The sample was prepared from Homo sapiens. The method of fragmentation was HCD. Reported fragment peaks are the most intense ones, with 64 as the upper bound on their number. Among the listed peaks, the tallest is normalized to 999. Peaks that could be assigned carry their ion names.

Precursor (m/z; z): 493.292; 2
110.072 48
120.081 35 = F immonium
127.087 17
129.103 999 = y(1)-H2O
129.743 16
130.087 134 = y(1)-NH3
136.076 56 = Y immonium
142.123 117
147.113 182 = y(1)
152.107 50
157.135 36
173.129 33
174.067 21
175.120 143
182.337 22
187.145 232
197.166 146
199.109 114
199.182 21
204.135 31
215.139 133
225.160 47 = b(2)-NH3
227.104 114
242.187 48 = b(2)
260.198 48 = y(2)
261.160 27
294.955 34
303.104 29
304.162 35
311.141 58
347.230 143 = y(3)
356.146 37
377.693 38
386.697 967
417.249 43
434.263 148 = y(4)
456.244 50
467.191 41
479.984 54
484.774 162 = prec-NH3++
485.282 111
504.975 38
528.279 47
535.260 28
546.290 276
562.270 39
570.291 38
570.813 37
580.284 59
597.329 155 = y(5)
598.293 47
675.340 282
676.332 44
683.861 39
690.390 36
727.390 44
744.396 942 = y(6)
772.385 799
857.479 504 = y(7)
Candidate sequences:
  KIFYSSIK (prob. 99%)
Modified residues: none; Formula: C48H76N10O12; Theoretical neutral mass: 984.5644 Da; Intensity explained: 44%; Neutral mass: 984.569 Da